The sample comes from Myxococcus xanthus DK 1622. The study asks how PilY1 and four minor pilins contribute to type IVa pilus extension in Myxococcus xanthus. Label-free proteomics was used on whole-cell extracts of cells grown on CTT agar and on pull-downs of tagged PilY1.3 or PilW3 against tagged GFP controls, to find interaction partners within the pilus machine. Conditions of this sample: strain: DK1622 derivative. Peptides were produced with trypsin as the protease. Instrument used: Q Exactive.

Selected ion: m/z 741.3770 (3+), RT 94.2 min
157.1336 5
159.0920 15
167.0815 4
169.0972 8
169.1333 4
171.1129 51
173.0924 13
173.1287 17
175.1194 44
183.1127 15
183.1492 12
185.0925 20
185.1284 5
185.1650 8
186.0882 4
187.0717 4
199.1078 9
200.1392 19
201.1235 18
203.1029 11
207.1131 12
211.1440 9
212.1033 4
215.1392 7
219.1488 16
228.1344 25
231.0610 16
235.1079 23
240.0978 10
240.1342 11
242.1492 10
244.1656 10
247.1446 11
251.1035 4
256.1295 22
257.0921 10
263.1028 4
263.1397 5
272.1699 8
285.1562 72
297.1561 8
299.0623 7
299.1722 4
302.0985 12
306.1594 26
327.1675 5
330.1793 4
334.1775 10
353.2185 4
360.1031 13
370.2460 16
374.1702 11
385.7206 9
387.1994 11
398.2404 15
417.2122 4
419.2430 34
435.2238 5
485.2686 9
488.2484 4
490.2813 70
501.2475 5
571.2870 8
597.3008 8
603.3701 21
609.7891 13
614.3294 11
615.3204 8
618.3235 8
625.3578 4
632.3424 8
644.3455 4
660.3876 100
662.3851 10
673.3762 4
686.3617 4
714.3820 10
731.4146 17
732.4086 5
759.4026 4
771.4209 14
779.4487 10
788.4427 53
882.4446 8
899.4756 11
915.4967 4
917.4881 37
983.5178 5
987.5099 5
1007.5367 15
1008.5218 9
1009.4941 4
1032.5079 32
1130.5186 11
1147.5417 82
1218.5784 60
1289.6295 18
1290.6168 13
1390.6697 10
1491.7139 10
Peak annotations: 175.1194: y1 +R | 306.1594: y2 +M | 419.2430: y3 +L | 490.2813: y4 +A | 603.3701: y5 +L | 660.3876: y6 +G | 788.4427: y7 +Q | 917.4881: y8 +E | 1032.5079: y9 +D | 1147.5417: y10 +N[Deamidated] | 1218.5784: y11 +A | 609.7891: y11^2 | 1289.6295: y12 +A | 1390.6697: y13 +T | 1491.7139: y14 +T | 171.1129: b2 +GL | 285.1562: b3 +N | 398.2404: b4 +I | 485.2686: b5 +S | 632.3424: b6 +F | 731.4146: b7 +V | 771.4209: y7-NH3 | 899.4756: y8-H2O | 1130.5186: y10-NH3 | 614.3294: b6-H2O | 615.3204: b6-NH3 | 714.3820: b7-NH3 | 915.4967: b9-H2O | 987.5099: b10-NH3 | 370.2460: a4 | 157.1336: internal-LA-CO | 173.0924: internal-TA | 173.1287: internal-IS-CO | 183.1127: internal-IS-H2O | 185.0925: internal-TT-H2O | 185.1284: internal-LA | 186.0882: internal-QG | 187.0717: internal-AN[Deamidated] | 200.1392: internal-LN-CO | 201.1235: internal-IS | 203.1029: internal-TT | 207.1131: internal-SF-CO | 219.1488: internal-FV-CO | 228.1344: internal-LN | 231.0610: internal-N[Deamidated]D | 235.1079: internal-SF | 242.1492: internal-GLA | 247.1446: internal-FV | 299.1722: internal-QGL | 302.0985: internal-AN[Deamidated]D | 334.1775: internal-SFV | 360.1031: internal-N[Deamidated]DE | 435.2238: internal-SFVT
Peptide: GLNISFVTTAAN[Deamidated]DEQGLALMR
Reliability: 0.99
Elemental formula: C95H156N26O33S | Monoisotopic mass: 2221.1049 Da | Precursor mass error: +1.9 ppm | Protein: Large ribosomal subunit protein uL5 (rplE, Q1D763) | Protein positions: 146-166 | Measured neutral mass: 2221.109 Da | Residues the ladder does not order: G1-L2